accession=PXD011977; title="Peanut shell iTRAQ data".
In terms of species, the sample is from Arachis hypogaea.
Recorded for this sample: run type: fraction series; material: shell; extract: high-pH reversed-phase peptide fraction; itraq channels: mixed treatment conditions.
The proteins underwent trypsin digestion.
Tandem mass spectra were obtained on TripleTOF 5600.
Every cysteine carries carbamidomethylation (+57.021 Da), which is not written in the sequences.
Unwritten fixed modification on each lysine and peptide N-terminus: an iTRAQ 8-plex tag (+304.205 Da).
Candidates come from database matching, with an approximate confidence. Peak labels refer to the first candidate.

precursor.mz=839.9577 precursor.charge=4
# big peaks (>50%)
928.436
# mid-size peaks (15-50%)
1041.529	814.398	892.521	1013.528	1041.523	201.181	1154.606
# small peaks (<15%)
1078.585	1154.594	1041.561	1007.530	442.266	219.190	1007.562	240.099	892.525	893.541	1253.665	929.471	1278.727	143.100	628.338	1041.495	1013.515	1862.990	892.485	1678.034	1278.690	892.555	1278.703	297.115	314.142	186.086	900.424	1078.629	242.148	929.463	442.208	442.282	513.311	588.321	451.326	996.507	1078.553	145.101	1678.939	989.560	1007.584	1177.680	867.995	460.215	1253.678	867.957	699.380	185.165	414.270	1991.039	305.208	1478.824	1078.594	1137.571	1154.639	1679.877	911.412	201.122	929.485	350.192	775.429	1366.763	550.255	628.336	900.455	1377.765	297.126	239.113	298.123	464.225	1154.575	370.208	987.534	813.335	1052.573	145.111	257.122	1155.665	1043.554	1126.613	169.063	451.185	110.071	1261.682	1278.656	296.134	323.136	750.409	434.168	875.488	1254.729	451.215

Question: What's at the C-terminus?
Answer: Residue: lysine (K).

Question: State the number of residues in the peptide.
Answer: 26 residues.

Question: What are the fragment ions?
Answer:
451.326,y1 +K
892.525,y5
1007.562,y6 +N[Deamidated]
1078.594,y7 +A
1177.680,y8 +V
1278.703,y9 +T
1377.765,y10 +V
1478.824,y11 +T
775.429,y12^2 +A
867.957,y14^2 +GQ
1862.990,y15 +Q
1991.039,y16 +Q
1052.573,y17^2 +I
442.266,b1 +H
513.311,b2 +A
628.336,b3 +D
699.380,b4 +A
350.192,b4^2
814.398,b5 +D
928.436,b6 +N
1041.529,b7 +I
1154.606,b8 +L
1253.678,b9 +V
1366.763,b10 +I
1679.877,b13 +QQG
1261.682,b22^2
875.488,y5-17
987.534,y16-17^2
1043.554,y17-18^2
911.412,b6-17
1137.571,b8-17
414.270,a1
1013.528,a7
1126.613,a8
186.086,internal QG
201.122,internal TV
242.148,internal IQ
257.122,internal QQ
370.208,internal IQQ
442.208,internal QQGQ
110.071,immonium H

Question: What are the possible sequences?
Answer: HADADNILVIQQGQATVTVAN[Deamidated]GNNRK - 99%

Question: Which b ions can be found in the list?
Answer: b1, b2, b3, b4, b5, b6, b7, b8, b9, b10, b13 and b22.

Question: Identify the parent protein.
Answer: Allergen Ara h 1, clone P17 (P43237), residues 223 to 248 (shared; other genes: 4).

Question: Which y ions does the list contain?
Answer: y1, y5, y6, y7, y8, y9, y10, y11, y12, y14, y15, y16 and y17.